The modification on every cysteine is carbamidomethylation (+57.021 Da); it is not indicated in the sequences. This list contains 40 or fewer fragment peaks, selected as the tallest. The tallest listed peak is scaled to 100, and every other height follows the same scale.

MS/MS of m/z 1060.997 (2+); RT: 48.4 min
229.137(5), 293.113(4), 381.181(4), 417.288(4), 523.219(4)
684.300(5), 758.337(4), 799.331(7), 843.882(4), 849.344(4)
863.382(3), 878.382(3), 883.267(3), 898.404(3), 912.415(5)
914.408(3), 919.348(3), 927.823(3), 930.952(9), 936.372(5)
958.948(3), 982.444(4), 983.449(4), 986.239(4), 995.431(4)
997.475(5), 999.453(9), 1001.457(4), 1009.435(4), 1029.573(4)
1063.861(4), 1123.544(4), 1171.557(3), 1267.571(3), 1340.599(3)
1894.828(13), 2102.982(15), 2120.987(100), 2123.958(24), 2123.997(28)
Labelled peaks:
- parent, 2120.987
- y17, 1894.828
- y9, 999.453
- y7, 799.331
- y6, 684.300
- y8, 912.415
- y18-H2O^2, 995.431
- b18^2, 958.948
Sequence: LIAFYDDNGISIDGHVEGW (fairly confident)
Mods: none
Chemical formula: C97H137N23O31
Explained intensity: 44%
Source protein: Transketolase 1 (tktA, P27302)
Organism: Escherichia coli
Measured neutral mass: 2119.979 Da
Residues the ladder does not order: A3-I10, G14-G18

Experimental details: Organisms in this study: Saccharomyces cerevisiae and Escherichia coli str. K-12 substr. W3110. Sample details: extract: newly synthesised protein eluate (amino acid-blocked streptavidin beads). The peptides come from proteins digested with trypsin. MS/MS acquired on Bruker Daltonics timsTOF series.